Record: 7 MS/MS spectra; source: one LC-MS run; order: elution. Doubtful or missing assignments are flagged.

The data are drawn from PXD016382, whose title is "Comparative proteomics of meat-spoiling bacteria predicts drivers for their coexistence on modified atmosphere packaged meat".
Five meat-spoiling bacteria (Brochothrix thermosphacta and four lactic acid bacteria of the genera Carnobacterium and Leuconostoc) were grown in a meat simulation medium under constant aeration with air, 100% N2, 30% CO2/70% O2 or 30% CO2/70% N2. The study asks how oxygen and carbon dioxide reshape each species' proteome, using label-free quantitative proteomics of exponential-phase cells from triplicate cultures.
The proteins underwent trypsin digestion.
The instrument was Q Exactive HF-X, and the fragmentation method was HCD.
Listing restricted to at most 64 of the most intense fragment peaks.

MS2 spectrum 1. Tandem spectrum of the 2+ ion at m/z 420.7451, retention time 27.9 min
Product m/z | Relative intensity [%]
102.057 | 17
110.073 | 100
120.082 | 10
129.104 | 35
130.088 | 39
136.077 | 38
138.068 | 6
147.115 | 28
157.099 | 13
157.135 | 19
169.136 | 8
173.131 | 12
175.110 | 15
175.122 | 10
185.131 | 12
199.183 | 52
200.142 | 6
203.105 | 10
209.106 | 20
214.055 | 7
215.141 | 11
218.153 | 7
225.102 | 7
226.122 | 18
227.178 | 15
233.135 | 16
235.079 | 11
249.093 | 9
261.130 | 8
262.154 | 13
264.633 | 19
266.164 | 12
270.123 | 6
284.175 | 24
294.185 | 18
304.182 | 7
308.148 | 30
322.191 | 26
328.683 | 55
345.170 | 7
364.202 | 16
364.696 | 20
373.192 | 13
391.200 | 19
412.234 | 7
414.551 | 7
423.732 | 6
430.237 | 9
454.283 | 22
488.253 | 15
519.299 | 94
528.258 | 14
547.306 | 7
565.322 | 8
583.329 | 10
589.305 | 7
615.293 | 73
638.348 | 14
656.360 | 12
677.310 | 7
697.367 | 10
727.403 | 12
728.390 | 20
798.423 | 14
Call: IAHPQFK
Match probability: 0.70
Labelled peaks: 110.07 [H immonium] | 120.08 [F immonium] | 129.10 [y1-H2O] | 130.09 [y1-NH3] | 147.12 [y1] | 157.14 [a2] | 185.13 [b2] | 294.19 [y2] | 304.18 [b3-H2O] | 322.19 [b3] | 328.68 [y5++] | 364.20 [y6++] | 373.19 [int(PQF)] | 412.23 [p-NH3++] | 519.30 [y4] | 547.31 [b5] | 656.36 [y5] | 727.40 [y6]
Probably co-isolated: TTM(ox)LTNEGIHK [z=3] - 203.11 [b2] | 284.18 [y2] | 454.28 [y4] | 583.33 [y5] | 697.37 [y6] | 798.42 [y7]

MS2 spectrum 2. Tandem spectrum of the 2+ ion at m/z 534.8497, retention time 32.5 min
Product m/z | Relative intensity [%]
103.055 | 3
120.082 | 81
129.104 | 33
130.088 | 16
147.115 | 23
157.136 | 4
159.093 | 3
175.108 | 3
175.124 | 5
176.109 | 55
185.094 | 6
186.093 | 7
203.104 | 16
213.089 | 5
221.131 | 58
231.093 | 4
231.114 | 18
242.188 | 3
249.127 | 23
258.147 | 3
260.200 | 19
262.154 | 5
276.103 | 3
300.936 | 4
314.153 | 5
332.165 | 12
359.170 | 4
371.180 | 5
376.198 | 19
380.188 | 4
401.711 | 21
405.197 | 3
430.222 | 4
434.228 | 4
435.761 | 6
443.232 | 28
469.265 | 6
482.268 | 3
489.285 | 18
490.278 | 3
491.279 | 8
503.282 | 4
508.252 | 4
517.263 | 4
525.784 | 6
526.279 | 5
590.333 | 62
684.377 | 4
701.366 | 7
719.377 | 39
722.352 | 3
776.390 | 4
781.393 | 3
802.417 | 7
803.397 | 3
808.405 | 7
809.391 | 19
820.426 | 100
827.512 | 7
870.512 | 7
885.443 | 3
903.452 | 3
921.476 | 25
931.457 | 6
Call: unassigned

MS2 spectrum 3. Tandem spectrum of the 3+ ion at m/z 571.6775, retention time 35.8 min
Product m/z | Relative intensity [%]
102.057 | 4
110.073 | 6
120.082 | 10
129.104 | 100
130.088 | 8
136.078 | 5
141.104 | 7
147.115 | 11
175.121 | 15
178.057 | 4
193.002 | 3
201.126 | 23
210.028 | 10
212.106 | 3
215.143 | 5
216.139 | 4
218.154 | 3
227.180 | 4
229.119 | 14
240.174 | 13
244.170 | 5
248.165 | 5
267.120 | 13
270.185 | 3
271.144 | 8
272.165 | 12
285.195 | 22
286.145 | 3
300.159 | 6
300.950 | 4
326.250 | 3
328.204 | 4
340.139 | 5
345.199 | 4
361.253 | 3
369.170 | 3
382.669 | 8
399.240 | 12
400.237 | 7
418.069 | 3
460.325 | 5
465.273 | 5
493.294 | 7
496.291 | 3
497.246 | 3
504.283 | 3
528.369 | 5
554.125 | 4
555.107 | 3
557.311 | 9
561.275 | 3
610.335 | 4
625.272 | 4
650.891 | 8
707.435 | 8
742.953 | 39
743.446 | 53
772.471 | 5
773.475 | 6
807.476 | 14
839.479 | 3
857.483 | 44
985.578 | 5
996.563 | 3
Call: VEAITRPTQIEISKK
Match probability: 0.90
Labelled peaks: 102.06 [E immonium] | 129.10 [y1-H2O] | 130.09 [y1-NH3] | 147.12 [y1] | 201.13 [a2] | 229.12 [b2] | 272.17 [a3] | 300.16 [b3] | 465.27 [y8-NH3++] | 650.89 [y11++] | 707.44 [y12++] | 742.95 [y13++] | 807.48 [y14++] | 996.56 [b9]

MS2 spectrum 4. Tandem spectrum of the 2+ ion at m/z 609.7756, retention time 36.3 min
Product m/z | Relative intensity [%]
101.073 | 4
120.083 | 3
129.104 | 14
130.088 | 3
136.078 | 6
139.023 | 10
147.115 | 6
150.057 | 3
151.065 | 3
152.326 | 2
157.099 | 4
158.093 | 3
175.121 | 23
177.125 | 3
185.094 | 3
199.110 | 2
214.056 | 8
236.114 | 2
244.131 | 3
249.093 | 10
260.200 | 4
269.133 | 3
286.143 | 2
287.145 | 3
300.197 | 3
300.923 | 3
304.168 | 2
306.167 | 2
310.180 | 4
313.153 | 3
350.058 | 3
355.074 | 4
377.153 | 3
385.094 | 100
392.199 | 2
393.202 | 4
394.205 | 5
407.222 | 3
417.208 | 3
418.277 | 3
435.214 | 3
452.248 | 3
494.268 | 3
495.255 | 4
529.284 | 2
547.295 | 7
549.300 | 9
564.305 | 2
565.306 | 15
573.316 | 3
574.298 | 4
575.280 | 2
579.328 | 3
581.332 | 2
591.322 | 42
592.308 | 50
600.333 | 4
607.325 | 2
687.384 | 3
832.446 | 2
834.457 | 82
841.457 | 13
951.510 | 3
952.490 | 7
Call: unknown

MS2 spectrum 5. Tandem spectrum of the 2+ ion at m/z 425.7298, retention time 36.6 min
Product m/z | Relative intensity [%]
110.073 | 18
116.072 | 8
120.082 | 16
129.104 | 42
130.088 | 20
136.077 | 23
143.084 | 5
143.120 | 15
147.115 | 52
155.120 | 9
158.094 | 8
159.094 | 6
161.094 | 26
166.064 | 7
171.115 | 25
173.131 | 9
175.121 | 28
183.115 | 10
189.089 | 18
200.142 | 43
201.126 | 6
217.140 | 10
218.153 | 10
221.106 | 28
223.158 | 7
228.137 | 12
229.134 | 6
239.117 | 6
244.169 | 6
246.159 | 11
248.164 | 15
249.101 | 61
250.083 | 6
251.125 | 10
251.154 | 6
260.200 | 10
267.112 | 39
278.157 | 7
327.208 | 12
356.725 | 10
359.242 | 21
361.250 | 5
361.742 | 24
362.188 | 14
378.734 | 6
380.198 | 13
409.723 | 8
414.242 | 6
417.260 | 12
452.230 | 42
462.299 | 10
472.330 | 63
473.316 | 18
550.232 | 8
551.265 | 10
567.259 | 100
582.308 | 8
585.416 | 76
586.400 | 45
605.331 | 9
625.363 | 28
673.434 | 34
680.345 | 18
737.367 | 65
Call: LGREM(ox)TK
Match probability: 0.80
Labelled peaks: 129.10 [y1-H2O] | 130.09 [y1-NH3] | 143.12 [a2] | 147.12 [y1] | 171.12 [b2] | 248.16 [y2] | 680.35 [y5] | 737.37 [y6]
Probably co-isolated: EHILLAR [z=2] - 175.12 [y1] | 246.16 [y2] | 267.11 [b2] | 359.24 [y3] | 380.20 [b3] | 472.33 [y4] | 585.42 [y5]

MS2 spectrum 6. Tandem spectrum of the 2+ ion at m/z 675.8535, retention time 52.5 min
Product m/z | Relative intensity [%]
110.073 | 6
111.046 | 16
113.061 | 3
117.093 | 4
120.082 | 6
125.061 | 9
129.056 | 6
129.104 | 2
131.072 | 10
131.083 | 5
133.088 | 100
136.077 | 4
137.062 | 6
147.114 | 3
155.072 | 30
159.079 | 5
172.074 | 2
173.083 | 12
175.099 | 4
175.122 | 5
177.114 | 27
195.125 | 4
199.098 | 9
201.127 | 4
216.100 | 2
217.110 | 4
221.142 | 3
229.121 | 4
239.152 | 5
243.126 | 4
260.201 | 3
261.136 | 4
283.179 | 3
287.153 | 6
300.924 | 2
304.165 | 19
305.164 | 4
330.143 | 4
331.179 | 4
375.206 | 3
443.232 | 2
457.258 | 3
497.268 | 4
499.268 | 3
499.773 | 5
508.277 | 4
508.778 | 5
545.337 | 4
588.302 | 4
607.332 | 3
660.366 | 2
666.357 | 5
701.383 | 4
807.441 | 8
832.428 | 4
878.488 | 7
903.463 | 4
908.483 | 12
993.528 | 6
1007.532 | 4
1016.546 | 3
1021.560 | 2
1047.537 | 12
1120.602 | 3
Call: SAGNITFDGIDIK
Match probability: 0.90
Labelled peaks: 120.08 [F immonium] | 129.10 [y1-H2O] | 131.08 [a2] | 147.11 [y1] | 159.08 [b2] | 216.10 [b3] | 260.20 [y2] | 330.14 [b4] | 443.23 [b5] | 545.34 [y5] | 588.30 [y11-NH3++] | 660.37 [y6] | 807.44 [y7] | 908.48 [y8] | 1021.56 [y9]

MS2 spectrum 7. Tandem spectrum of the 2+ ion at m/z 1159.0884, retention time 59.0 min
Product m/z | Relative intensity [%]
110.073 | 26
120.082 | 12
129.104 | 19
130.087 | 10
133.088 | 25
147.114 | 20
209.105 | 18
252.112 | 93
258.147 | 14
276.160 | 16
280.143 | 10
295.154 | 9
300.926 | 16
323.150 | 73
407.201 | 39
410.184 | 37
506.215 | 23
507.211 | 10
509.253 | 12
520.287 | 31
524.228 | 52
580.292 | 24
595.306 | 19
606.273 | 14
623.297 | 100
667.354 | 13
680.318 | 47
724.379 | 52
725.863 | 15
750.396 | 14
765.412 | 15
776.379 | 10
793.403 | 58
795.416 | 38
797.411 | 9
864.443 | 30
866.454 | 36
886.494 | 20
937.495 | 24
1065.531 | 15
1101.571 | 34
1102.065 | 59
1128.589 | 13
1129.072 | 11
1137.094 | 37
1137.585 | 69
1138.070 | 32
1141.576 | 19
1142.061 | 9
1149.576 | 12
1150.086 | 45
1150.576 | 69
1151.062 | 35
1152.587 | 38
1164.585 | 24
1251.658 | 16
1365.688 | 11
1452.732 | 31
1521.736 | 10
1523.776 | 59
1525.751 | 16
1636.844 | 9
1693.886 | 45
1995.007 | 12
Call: unidentified